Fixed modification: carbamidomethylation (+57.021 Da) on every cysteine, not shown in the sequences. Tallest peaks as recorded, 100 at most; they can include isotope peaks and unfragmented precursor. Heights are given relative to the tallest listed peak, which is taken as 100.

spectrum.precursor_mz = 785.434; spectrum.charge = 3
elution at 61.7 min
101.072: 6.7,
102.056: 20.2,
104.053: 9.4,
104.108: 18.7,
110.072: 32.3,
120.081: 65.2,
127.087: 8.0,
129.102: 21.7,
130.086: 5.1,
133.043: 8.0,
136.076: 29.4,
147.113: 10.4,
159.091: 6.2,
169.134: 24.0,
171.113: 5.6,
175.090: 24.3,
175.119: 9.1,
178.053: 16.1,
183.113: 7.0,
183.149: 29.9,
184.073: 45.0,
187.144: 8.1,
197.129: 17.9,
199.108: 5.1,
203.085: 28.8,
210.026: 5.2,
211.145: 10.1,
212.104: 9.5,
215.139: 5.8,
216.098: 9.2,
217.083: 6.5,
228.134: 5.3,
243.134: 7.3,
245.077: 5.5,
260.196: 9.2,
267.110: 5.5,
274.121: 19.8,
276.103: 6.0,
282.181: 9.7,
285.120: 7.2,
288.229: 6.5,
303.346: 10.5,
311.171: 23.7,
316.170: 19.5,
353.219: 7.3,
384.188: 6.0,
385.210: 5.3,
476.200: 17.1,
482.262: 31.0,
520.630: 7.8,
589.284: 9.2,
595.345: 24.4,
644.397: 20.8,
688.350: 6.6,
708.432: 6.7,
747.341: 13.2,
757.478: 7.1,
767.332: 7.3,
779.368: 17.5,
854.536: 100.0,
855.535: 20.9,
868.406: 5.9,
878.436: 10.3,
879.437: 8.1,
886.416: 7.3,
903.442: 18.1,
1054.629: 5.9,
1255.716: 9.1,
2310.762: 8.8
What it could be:
1. AMICIVTNPVNSTVPIAAEILK (99%)
PTMs: only the fixed ones
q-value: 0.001
Neutral mass: 2353.280 Da
Residues the ladder does not order: A1-M2, T7-N8, P9-V10, N11-V14, A17-E19
Annotation:
imm E 102.056
imm M 104.053
y1-H2O 129.102
y1-NH3 130.086
imm C(cam) 133.043
y1 147.113
a2 175.090
y3²⁺ 187.144
b2 203.085
y2 260.196
internal-PIA 282.181
internal-NPV 311.171
b3 316.170
internal-PIAA 353.219
internal-STVP 385.210
b4 476.200
internal-PIAAE 482.262
b5 589.284
internal-PIAAEI 595.345
y6 644.397
b6 688.350
y7 757.478
y8 854.536
y8 13C 855.535
b8-NH3 886.416
b8 903.442
y12 1255.716

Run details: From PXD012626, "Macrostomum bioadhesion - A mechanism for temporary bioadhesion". This sample is of Macrostomum lignano origin. The sample: strain: DV1; material: tail tissue; extract: deglycosylated. Digested with trypsin. Tandem mass spectra were obtained on Q Exactive by means of HCD fragmentation.